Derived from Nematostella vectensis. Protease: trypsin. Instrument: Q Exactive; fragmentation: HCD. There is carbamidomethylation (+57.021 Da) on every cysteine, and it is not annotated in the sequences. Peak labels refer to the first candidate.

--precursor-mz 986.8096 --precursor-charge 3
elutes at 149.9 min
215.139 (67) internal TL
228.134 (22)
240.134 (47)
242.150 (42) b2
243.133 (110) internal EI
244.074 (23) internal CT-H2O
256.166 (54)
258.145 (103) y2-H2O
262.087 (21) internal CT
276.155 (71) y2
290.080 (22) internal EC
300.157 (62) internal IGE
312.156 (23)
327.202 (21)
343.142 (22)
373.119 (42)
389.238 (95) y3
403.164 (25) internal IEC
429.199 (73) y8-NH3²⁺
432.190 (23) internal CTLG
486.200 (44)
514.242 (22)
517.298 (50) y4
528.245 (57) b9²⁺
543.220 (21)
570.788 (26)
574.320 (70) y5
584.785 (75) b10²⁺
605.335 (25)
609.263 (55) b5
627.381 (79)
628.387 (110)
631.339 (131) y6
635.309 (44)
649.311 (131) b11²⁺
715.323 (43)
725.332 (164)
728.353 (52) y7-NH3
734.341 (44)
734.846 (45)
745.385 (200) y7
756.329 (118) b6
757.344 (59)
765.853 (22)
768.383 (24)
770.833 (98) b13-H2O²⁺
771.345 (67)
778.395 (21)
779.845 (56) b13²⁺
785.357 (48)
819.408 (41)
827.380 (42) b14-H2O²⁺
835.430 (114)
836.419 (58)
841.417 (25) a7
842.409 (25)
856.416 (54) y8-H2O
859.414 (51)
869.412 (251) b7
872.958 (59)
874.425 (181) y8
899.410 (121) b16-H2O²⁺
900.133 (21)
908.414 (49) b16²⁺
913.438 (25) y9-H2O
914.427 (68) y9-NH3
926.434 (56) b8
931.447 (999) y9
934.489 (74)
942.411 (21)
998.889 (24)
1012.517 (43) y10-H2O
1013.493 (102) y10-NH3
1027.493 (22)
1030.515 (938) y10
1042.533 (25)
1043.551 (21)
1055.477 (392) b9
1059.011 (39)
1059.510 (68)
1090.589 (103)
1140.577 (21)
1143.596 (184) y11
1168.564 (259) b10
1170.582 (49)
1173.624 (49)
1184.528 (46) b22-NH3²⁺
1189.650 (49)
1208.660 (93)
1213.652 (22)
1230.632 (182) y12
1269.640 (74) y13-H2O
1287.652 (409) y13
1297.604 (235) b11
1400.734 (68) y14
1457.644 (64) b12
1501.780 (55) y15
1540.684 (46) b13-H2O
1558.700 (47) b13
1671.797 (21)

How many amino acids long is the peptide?
Its length is 27 residues.

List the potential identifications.
LQDHDFIGEIECTLGSIVGENGGQLEK - confident, 99%